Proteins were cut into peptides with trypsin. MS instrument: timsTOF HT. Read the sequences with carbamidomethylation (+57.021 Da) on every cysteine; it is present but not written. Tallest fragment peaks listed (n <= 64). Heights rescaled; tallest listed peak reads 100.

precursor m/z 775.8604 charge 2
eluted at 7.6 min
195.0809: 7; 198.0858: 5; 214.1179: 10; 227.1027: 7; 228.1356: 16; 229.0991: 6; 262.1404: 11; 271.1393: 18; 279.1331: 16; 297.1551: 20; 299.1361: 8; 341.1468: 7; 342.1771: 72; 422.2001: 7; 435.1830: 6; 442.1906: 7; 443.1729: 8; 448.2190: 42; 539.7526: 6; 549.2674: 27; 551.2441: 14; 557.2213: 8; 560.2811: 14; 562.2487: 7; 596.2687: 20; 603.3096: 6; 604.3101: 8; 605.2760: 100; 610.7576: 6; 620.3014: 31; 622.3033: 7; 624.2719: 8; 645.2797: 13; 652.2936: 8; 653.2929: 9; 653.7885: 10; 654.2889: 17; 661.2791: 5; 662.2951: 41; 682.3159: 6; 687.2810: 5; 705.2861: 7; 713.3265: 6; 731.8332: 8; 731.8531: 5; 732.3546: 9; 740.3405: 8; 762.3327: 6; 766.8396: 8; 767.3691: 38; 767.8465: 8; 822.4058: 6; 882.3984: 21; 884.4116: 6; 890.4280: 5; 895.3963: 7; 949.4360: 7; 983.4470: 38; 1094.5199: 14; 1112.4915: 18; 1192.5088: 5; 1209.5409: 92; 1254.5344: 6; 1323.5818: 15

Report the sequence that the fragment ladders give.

Precursor neutral mass is 1549.706 Da (m/z 775.8604, charge state 2+).

y ions, from the C-terminus, starting at water plus a proton (19.018):
y2 262.1404: +243.1226 = a gap that may be D + K, or R + S (this step gives no order)
y3 448.2190: +186.0786 = W
y4 549.2674: +101.0484 = T
y5 620.3014: +71.0340 = A
y6 767.3691: +147.0677 = F
y7 882.3984: +115.0293 = D
y8 983.4470: +101.0486 = T
y9 1112.4915: +129.0445 = E
y10 1209.5409: +97.0494 = P
y11 1323.5818: +114.0409 = N
From the end of the y ladder to the whole peptide (MH+): 227.13 = a gap that may be A + R, or L/I + N, or Q + V (this step gives no order)

From a start of one proton (1.007), the b ions read from the N-terminal end:
b? 228.1356: +227.1283 = a gap that may be A + R, or L/I + N, or Q + V (this step gives no order)
b? 342.1771: +114.0415 = N

Partial sequence: [227.1283]NPETDFATW[243.1226].

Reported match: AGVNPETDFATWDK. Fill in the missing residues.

- AGV: calculated 227.127, observed 227.1283
- DK: calculated 243.122, observed 243.1226
Peptide mass: 1549.705 Da (calculated).

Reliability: 0.99
Peaks accounted for: y(2) at 262.1404, y(3) at 448.2190, y(4) at 549.2674, y(5) at 620.3014, y(6) at 767.3691, y(7) at 882.3984, y(8) at 983.4470, y(9) at 1112.4915, y(10) at 1209.5409, y(10)++ at 605.2760, y(11) at 1323.5818, y(11)++ at 662.2951, y(13)++ at 740.3405, b(3) at 228.1356, b(4) at 342.1771, y(10)-NH3 at 1192.5088, y(10)-H2O++ at 596.2687, y(11)-H2O++ at 653.2929, y(11)-NH3++ at 653.7885, y(13)-NH3++ at 731.8332, b(5)-NH3 at 422.2001, b(6)-NH3 at 551.2441, b(7)-NH3 at 652.2936, internal-VN at 214.1179, internal-PE at 227.1027, internal-GVN at 271.1393, internal-NPE at 341.1468, internal-NPET at 442.1906, internal-PETDFA at 661.2791